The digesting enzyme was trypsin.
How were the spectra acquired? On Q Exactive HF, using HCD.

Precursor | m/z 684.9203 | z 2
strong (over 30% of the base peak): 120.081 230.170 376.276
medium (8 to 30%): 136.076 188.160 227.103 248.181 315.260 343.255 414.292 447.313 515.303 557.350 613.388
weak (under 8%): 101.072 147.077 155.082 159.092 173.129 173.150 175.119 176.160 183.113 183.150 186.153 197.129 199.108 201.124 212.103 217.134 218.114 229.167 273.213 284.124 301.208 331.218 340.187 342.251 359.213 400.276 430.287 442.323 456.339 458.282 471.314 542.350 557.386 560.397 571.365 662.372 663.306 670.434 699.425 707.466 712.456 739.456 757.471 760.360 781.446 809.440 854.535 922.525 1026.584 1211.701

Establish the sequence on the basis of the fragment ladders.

The precursor, m/z 684.9203 with charge state 2+, has neutral mass 1367.826 Da.

y ladder from the C-terminus, baseline water + proton = 19.018:
y1 376.276: +357.258 = K(+229.16)
y2 447.313: +71.037 = A
y3 560.397: +113.084 = L/I
y4 707.466: +147.069 = F
y5 854.535: +147.069 = F
y7 1026.584: +172.049 = a gap that may be D + G (this step gives no order)
Interval from the last y ion to the full peptide (MH+): 342.25 = L/I with the terminal +229.16

b series (read from the N-terminus; start 1.007, a proton):
b1 343.255: +342.248 = L/I with the terminal +229.16
b2 400.276: +57.021 = G
b3 515.303: +115.027 = D
b4 662.372: +147.069 = F
b5 809.440: +147.068 = F
b6 922.525: +113.085 = L/I
From the final b ion to the full peptide (MH+, water subtracted): 428.30 = a gap that may be A + K(+229.16) (this step gives no order)

The sequence assigned to this spectrum is [+229.1629]-IGDFFLAK[+229.1629], and its computed mass is 1367.822 Da. The steps do not tell L from I, so the letters chosen there are not shown by the ladders.

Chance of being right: 99%
Peak assignments:
| m/z | ion |
|---|---|
| 230.170 | intact tag |
| 120.081 | imm(F) |
| 376.276 | y1+ |
| 515.303 | b3+ |
| 343.255 | b1+ |
| 315.260 | a1+ |
| 447.313 | y2+ |
| 662.372 | b4+ |
| 809.440 | b5+ |
| 854.535 | y5+ |
| 400.276 | b2+ |
| 707.466 | y4+ |
| 1026.584 | y7+ |
| 560.397 | y3+ |
| 781.446 | a5+ |
| 430.287 | y2-NH3+ |
| 922.525 | b6+ |